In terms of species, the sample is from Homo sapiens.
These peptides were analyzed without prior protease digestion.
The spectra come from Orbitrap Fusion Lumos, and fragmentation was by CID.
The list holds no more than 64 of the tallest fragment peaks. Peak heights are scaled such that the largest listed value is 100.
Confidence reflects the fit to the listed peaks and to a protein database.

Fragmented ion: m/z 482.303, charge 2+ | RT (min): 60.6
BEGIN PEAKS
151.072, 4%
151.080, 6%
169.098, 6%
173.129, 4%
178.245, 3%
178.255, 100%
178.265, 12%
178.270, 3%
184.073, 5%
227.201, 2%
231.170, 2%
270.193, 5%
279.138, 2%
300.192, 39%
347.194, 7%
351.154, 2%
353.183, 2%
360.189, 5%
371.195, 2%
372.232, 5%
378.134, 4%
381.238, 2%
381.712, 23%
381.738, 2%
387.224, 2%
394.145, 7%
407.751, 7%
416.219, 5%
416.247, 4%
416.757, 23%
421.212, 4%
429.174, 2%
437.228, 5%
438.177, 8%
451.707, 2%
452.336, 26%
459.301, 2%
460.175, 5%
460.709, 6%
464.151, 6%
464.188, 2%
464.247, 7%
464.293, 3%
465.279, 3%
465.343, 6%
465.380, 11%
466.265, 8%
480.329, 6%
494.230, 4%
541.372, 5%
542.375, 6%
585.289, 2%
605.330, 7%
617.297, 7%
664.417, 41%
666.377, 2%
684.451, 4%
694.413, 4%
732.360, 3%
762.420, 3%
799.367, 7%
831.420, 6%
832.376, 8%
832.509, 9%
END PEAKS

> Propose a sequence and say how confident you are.
RLPLPSPAL
Confidence: 99%

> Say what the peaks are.
300.192 (y3); 387.224 (y4); 694.413 (y7); 270.193 (b2); 480.329 (b4); 664.417 (b6); 381.238 (b7++); 832.509 (b8); 416.757 (b8++); 466.265 (y5-H2O); 372.232 (b7-H2O++); 407.751 (b8-H2O++); 452.336 (a4); 353.183 (internal-PSPA)

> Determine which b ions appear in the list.
b2, b4, b6, b7 and b8.

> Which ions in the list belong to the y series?
y3, y4 and y7.

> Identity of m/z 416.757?
m/z 416.757 is labelled b8++, which refers to the first 8 residues (RLPLPSPA), charge 2+.